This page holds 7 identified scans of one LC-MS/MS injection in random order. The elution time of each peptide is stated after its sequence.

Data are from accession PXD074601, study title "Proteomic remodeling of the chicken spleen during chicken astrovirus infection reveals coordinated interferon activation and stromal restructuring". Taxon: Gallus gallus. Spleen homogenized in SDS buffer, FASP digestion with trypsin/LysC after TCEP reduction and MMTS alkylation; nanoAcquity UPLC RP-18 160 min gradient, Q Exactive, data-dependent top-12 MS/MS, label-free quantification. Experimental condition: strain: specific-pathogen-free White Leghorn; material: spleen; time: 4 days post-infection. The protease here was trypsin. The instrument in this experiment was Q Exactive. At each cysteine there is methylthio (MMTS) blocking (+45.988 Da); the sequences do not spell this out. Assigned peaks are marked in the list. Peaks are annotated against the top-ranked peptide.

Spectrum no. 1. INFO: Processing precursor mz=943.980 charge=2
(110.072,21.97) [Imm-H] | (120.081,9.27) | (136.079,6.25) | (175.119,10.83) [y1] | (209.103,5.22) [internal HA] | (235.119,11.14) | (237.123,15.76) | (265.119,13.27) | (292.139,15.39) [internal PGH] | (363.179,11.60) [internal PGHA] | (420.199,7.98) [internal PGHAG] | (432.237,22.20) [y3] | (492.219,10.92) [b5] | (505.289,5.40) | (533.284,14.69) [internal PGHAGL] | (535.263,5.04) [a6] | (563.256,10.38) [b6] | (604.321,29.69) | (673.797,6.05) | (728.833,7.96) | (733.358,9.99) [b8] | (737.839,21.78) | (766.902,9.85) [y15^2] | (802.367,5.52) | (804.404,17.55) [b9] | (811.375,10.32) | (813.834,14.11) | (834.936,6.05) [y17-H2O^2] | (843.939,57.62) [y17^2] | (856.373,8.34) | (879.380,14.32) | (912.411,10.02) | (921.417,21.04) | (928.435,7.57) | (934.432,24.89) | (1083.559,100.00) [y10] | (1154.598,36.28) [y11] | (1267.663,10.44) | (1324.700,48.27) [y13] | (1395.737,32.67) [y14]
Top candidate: AEPGHAGLAPGPALTDWAR, confident, 99%
RT (min): 91.8

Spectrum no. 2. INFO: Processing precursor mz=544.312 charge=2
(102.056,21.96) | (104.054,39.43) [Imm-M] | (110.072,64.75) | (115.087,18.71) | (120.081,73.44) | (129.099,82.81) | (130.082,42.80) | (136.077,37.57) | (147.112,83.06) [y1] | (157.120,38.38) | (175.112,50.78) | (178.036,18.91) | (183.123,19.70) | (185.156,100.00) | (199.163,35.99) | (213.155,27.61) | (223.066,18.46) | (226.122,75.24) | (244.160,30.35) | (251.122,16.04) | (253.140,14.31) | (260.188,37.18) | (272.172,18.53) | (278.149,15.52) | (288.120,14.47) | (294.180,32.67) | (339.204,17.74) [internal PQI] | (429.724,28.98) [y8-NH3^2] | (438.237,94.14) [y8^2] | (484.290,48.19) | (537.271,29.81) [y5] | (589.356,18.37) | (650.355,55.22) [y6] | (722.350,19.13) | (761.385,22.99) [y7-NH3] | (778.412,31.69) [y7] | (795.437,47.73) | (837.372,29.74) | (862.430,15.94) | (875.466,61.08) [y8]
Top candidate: IVPQITSAMK, confident, 99%
RT (min): 69.1

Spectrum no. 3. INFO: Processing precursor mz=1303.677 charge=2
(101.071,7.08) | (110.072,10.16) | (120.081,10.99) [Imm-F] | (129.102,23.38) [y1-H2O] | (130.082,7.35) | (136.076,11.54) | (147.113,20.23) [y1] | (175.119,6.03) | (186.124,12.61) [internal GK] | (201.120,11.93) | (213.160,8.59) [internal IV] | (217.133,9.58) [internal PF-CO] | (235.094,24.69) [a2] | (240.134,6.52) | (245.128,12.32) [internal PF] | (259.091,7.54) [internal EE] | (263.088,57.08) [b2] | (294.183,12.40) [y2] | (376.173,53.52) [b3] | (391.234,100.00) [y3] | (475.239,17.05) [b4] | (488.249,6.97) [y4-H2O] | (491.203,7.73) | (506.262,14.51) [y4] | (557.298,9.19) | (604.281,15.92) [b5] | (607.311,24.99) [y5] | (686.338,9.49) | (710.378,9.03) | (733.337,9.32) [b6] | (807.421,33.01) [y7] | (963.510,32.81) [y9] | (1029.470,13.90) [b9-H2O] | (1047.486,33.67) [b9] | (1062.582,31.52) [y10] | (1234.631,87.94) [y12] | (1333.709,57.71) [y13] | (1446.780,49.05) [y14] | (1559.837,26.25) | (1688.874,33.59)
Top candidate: CIIVEEGKEILVGDVGVTVTDPFK, confident, 99%
RT (min): 178.1

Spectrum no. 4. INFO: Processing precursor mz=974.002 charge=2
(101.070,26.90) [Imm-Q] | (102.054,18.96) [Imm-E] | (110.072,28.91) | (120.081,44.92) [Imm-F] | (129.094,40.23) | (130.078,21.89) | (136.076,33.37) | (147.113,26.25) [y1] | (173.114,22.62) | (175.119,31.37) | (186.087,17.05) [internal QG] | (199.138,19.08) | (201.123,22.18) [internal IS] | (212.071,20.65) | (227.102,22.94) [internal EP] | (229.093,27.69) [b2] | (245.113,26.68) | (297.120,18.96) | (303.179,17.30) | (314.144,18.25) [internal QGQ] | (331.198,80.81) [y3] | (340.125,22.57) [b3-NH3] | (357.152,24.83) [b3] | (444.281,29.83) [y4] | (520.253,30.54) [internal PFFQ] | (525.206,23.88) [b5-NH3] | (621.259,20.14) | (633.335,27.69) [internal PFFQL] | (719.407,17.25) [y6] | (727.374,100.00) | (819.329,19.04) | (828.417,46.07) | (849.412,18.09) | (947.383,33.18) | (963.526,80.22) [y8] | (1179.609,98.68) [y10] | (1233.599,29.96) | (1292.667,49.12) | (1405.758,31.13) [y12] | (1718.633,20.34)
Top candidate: NNQGQLISEPFFQLPSK, confident, 99%
RT (min): 131.4

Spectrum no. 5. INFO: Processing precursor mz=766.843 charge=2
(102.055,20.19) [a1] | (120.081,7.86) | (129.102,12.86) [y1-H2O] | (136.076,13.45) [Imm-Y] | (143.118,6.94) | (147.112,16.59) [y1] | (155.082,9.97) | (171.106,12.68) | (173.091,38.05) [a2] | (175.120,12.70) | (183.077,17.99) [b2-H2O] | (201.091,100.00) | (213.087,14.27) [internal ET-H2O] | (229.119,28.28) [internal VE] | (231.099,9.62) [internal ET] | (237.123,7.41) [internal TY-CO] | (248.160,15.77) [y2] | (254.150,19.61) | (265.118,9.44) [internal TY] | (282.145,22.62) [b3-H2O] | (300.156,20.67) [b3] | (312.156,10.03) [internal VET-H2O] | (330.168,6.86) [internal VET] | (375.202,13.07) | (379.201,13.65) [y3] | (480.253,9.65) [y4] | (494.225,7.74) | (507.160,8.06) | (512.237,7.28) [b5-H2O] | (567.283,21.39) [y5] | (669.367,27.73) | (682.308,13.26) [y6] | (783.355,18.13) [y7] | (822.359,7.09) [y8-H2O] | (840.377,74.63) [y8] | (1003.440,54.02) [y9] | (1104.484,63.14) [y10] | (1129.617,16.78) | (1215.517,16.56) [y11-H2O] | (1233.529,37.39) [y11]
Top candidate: EAVETYGTDSTMTK, confident, 99%
RT (min): 43.5

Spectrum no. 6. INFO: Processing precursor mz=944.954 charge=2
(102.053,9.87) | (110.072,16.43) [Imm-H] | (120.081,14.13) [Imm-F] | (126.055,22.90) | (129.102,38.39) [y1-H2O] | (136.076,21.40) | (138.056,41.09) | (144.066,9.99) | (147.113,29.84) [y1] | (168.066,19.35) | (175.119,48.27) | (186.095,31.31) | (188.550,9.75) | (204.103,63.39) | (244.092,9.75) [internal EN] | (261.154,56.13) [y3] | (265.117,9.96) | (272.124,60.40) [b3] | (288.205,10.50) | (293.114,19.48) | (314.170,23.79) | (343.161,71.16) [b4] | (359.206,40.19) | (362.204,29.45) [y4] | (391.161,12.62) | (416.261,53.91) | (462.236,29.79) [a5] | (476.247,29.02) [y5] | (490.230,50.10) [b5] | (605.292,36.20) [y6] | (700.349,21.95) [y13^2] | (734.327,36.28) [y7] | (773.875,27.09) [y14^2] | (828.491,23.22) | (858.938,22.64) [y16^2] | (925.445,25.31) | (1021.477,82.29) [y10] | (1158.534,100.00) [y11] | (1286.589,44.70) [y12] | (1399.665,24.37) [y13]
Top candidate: GDVAFIQHSTVEENTGGK, confident, 99%
RT (min): 57.6

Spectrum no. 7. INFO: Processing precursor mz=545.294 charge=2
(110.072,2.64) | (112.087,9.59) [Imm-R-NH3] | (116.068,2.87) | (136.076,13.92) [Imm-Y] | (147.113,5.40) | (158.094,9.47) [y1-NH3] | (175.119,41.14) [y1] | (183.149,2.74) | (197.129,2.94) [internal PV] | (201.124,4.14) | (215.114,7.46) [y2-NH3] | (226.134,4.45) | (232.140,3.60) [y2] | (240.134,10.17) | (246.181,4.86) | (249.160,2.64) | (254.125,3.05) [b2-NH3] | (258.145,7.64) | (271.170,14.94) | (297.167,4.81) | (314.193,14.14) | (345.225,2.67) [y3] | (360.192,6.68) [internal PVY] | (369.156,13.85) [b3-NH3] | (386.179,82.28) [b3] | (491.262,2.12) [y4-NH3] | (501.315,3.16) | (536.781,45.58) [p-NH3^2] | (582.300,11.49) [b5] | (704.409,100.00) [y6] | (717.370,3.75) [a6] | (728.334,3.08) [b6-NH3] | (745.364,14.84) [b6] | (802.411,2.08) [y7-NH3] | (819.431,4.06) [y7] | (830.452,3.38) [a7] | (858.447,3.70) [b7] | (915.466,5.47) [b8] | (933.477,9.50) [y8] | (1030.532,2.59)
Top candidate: RNDPVYIGR, confident, 99%
RT (min): 34.7